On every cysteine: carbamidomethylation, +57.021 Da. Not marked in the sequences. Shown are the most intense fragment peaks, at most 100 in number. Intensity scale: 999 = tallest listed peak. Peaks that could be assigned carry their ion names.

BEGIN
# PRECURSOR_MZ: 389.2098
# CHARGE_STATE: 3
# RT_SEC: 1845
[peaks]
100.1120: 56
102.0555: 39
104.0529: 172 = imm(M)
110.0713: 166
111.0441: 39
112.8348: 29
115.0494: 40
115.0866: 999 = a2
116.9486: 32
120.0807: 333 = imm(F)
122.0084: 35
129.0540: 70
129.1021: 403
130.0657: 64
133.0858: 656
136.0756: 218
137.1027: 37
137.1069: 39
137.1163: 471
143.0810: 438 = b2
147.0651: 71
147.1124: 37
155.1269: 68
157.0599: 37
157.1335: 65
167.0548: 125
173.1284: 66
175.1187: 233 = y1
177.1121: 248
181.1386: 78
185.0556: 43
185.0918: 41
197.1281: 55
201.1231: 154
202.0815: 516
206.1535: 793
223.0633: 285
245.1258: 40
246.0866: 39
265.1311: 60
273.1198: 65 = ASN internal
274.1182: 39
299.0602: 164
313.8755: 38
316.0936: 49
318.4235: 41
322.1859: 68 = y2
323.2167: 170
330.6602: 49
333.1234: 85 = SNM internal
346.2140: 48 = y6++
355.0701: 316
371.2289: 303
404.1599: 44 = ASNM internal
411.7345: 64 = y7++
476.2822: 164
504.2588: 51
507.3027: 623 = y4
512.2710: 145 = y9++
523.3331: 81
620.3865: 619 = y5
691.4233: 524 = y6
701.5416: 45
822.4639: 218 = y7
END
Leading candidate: AASNMALGKFR
Certainty: confident
Modifications: none
Formula: C50H84N16O14S
Mass error: +0.2 ppm
Intensity explained: 41%
Bond coverage: 7 of 10
Protein: Serine/threonine-protein phosphatase 5 (PPP5C, P53041)
Location: 103-113
Order not shown by the fragments: S3-N4, G8-K9

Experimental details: Organism: Homo sapiens. Proteolysis: trypsin. Fragmented using HCD.